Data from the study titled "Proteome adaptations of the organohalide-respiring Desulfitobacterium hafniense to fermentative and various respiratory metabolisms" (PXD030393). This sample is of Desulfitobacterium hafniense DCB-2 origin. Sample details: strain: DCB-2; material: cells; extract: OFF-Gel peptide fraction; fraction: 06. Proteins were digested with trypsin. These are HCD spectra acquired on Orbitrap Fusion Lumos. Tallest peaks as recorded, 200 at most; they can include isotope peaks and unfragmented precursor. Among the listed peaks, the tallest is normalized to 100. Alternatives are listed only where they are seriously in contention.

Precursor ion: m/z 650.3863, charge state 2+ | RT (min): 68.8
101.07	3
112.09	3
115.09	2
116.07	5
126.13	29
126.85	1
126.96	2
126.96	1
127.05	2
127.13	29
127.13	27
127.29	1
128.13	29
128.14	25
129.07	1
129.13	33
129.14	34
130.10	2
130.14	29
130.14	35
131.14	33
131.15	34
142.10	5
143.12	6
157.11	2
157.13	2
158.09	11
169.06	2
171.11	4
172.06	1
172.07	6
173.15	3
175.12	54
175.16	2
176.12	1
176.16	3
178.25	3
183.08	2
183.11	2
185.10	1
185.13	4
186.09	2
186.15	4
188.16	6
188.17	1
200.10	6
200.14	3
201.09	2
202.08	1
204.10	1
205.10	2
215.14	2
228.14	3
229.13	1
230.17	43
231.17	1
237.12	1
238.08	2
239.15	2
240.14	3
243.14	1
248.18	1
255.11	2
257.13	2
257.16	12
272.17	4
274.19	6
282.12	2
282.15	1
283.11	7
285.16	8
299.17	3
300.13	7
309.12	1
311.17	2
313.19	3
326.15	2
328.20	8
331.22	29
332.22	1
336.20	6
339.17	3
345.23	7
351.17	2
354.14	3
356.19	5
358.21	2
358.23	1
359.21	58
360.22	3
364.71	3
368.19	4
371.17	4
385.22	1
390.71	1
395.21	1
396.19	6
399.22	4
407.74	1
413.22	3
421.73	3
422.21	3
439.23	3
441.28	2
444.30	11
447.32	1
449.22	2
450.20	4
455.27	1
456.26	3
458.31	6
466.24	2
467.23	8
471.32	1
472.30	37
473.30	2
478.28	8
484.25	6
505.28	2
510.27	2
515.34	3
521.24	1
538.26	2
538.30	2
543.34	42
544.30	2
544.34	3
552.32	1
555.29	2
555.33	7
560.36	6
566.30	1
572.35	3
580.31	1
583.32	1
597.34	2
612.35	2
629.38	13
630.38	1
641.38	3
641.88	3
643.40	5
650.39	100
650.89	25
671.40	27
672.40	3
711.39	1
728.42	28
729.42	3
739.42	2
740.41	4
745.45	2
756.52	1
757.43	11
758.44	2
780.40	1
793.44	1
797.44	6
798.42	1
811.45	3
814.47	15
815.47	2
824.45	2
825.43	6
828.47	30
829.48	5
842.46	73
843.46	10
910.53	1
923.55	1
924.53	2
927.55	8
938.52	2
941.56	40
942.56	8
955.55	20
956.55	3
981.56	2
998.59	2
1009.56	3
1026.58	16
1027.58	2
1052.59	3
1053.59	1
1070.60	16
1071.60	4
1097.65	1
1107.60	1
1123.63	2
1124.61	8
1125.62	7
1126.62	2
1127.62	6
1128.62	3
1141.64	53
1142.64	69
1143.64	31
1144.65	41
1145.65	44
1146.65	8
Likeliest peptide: (tmt)-EIAQGNLAVR (0.99)
Modifications: a TMT 6/10/11-plex tag on the N-terminus | Calculated mass: 1298.7509 Da | Backbone bonds with an ion: 9 of 9 | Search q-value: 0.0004 | From protein: Methyl-accepting chemotaxis sensory transducer (Dhaf_1373, B8G2B1) | Species: Desulfitobacterium hafniense | Order taken from the database: none
Fragment annotation: imm(Q) = 101.07 | imm(R-NH3) = 112.09 | reporter = 126.13 | reporter = 127.13 | reporter = 127.13 | reporter = 128.13 | reporter = 128.14 | reporter = 129.13 | reporter = 129.14 | reporter = 130.14 | reporter = 130.14 | reporter = 131.14 | reporter = 131.15 | int. AV-CO = 143.12 | y1-H2O = 157.11 | int. IA-CO = 157.13 | y1-NH3 = 158.09 | int. AV = 171.11 | int. GN = 172.07 | y1 = 175.12 | y1 isotope = 176.12 | int. IA = 185.13 | int. QG = 186.09 | int. AQ = 200.10 | int. NL-CO = 200.14 | int. NL = 228.14 | whole tag = 230.17 | whole tag isotope = 231.17 | int. AQG = 257.13 | y2-NH3 = 257.16 | y2 = 274.19 | int. GNL = 285.16 | int. NLA = 299.17 | int. QGN = 300.13 | int. IAQ = 313.19 | y3-NH3 = 328.20 | a1 = 331.22 | a1 isotope = 332.22 | y3 = 345.23 | int. GNLA = 356.19 | b1 = 359.21 | b1 isotope = 360.22 | int. AQGN = 371.17 | int. QGNL = 413.22 | y4-NH3 = 441.28 | a2 = 444.30 | y4 = 458.31 | b2 = 472.30 | b2 isotope = 473.30 | a3 = 515.34 | b3 = 543.34 | b3 isotope = 544.34 | y5-NH3 = 555.33 | y5 = 572.35 | y6-NH3 = 612.35 | y6 = 629.38 | y6 isotope = 630.38 | p-H2O^2+ = 641.38 | p-NH3^2+ = 641.88 | a4 = 643.40 | p^2+ = 650.39 | p^2+ isotope = 650.89 | b4 = 671.40 | b4 isotope = 672.40 | b5-NH3 = 711.39 | b5 = 728.42 | b5 isotope = 729.42 | y7-NH3 = 740.41 | y7 = 757.43 | y7 isotope = 758.44 | y8-NH3 = 811.45 | a6 = 814.47 | a6 isotope = 815.47 | b6-H2O = 824.45 | b6-NH3 = 825.43 | y8 = 828.47 | y8 isotope = 829.48 | b6 = 842.46 | b6 isotope = 843.46 | y9-NH3 = 924.53 | a7 = 927.55 | b7-NH3 = 938.52 | y9 = 941.56 | y9 isotope = 942.56 | b7 = 955.55 | b7 isotope = 956.55 | a8 = 998.59 | b8-NH3 = 1009.56 | b8 = 1026.58 | b8 isotope = 1027.58